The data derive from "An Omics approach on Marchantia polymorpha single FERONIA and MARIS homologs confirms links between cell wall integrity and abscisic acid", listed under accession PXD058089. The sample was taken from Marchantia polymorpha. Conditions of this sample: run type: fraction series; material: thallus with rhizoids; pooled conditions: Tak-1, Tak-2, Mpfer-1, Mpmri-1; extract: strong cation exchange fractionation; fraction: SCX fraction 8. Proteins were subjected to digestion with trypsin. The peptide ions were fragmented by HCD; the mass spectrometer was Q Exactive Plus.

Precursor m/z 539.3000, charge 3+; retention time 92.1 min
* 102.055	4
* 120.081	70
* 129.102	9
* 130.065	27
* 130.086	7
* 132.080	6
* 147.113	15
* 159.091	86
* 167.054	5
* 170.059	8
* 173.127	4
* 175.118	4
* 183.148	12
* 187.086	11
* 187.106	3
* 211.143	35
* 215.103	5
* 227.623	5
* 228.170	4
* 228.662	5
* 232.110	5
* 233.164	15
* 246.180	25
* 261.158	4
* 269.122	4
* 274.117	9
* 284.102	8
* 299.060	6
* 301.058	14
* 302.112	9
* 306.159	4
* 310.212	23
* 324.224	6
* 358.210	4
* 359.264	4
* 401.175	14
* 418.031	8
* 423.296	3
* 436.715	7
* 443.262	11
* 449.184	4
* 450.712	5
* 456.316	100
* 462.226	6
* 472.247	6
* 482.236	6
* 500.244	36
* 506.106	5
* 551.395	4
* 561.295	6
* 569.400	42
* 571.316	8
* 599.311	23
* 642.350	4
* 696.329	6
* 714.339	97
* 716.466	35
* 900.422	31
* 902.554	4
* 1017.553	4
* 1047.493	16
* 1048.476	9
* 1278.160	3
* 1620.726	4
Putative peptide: ERDVVDWFIPLVK
Confidence in the match: very high
Modified residues: none | Theoretical neutral mass: 1614.8770 Da | Precursor error: +0.7 ppm | Explained intensity: 83% | Bond coverage: 10 of 12 | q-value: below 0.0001 | Observed mass: 1614.878 Da | Stretches of unproven order: E1-D3
Identified fragments: [(147.113, "y1"), (246.180, "y2"), (359.264, "y3"), (456.316, "y4"), (228.662, "y4++"), (569.400, "y5"), (716.466, "y6"), (902.554, "y7"), (401.175, "b3"), (500.244, "b4"), (599.311, "b5"), (714.339, "b6"), (900.422, "b7"), (450.712, "b7++"), (1047.493, "b8"), (129.102, "y1-H2O"), (130.086, "y1-NH3"), (228.170, "y2-H2O"), (443.262, "y7-NH3++"), (269.122, "b2-NH3"), (482.236, "b4-H2O"), (696.329, "b6-H2O"), (102.055, "a1"), (472.247, "a4"), (571.316, "a5"), (183.148, "internal IP-CO"), (187.106, "internal DV-CO"), (211.143, "internal IP"), (215.103, "internal DV"), (233.164, "internal FI-CO"), (261.158, "internal FI"), (274.117, "internal DW-CO"), (302.112, "internal DW"), (310.212, "internal PLV"), (324.224, "internal IPL"), (358.210, "internal FIP"), (423.296, "internal IPLV"), (120.081, "imm. F"), (159.091, "imm. W")]